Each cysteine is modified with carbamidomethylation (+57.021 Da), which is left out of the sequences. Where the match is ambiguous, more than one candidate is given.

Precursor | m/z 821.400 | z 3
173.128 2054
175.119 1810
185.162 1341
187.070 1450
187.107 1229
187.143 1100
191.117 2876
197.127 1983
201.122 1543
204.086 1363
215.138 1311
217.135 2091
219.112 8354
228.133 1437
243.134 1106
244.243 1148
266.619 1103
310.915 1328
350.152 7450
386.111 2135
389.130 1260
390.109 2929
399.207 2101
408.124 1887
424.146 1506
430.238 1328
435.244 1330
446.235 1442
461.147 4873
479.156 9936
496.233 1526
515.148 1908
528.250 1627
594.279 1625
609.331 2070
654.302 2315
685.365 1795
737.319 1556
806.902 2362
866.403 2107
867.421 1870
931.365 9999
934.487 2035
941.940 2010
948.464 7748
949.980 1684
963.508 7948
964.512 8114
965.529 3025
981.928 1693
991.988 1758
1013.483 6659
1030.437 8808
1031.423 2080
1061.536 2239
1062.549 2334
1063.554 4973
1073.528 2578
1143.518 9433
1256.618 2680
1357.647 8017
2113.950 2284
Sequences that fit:
- FAMIVQGEEVTLLVNCEEHSR as its M+1 isotope, probability 90%
Chemical formula: C105H169N29O35S2 | Intensity explained: 33% | Bonds covered: 9 of 20 | From protein: Collagen alpha-1(XV) chain (COL15A1, P39059) | Position in protein: 164-184 | Species: Homo sapiens | Measured neutral mass: 2461.178 Da (M+1 peak) | Order not shown by the fragments: F1-A2, I4-V10, T11-L12, N15-E17, H19-S20
Peak labels:
ion	m/z
y(1)	175.119
a(2)	191.117
b(2)	219.112
b(3)	350.152
y(3)	399.207
y(4)	528.250
y(7)	931.365
y(16)-NH3++	941.940
y(8)	1030.437
y(9)	1143.518
y(11)	1357.647

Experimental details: Biological source: Homo sapiens. Experimental condition: material: urine; method: MStern blot, Q Exactive, 75 min gradient, DDA. Protease for the digest: trypsin. The technique used to fragment the peptides was HCD.